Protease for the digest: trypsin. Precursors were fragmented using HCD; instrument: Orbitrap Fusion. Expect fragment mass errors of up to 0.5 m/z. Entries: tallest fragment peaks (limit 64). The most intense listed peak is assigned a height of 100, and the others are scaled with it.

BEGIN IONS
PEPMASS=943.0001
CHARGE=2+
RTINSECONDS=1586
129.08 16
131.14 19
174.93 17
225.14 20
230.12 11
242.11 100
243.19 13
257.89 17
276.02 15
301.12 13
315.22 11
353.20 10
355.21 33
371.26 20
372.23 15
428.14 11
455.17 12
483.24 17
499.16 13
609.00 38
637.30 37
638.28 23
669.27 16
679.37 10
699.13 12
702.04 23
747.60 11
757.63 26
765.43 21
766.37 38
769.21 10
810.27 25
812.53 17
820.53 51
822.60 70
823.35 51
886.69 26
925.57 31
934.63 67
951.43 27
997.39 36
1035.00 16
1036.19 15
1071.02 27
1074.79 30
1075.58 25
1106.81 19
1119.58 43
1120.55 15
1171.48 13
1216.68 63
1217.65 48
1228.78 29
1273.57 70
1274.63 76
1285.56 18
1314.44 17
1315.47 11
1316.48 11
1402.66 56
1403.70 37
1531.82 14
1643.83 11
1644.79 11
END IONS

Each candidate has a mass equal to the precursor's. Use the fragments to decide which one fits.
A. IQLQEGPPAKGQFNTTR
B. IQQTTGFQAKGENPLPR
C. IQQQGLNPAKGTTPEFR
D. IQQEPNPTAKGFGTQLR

A: IQLQEGPPAKGQFNTTR. Looking at matched b and y ions, we get 22 for A, 7 for B, 8 for C and 6 for D.

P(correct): 0.99
Ions assigned: b2-NH3 225.14, b2 242.11, y2 276.02, b3 355.21, a4 455.17, b4 483.24, y11²⁺ 609.00, y12²⁺ 637.30, y5 638.28, b6 669.27, y13²⁺ 702.04, y6 or b7 766.37, y15²⁺ 822.60, y16²⁺ 886.69, y8 951.43, y10 1119.58, y10 13C 1120.55, y11 1216.68, y11 13C 1217.65, y12 1273.57, y13 1402.66, y13 13C 1403.70, y15 1643.83, y15 13C 1644.79